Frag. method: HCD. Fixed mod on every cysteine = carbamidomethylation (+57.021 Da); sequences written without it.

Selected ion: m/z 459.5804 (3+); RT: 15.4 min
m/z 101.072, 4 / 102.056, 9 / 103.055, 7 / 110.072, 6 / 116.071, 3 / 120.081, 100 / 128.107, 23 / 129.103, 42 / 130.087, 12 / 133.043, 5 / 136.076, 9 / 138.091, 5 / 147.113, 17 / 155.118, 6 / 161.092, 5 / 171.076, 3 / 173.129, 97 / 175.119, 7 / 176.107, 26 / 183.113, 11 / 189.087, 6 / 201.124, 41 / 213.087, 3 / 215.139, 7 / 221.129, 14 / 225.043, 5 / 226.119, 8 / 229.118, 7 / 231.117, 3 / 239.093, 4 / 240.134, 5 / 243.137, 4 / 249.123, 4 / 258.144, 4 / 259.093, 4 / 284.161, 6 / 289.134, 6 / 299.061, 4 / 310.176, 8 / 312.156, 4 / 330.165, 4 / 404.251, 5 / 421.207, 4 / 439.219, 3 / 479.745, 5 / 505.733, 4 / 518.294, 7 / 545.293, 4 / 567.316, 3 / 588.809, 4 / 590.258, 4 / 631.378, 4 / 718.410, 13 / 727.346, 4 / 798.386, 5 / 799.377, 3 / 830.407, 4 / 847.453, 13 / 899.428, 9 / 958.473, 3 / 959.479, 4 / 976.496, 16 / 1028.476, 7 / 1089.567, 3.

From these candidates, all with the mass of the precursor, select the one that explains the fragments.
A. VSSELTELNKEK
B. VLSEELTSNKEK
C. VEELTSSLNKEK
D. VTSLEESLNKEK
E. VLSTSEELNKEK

D, which is VTSLEESLNKEK. b and y ions matched to peaks: 4 for A, 3 for B, 6 for C, 10 for D and 5 for E.

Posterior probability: 0.99
Peak identities:
102.056 → Imm-E
129.103 → y1-H2O
130.087 → y1-NH3
147.113 → y1
173.129 → a2
183.113 → b2-H2O
201.124 → b2
258.144 → y2-H2O
312.156 → SLE-H2O internal
330.165 → SLE internal
404.251 → y3
479.745 → y8-H2O^2
518.294 → y4
545.293 → y9^2
588.809 → y10^2
631.378 → y5
718.410 → y6
847.453 → y7
976.496 → y8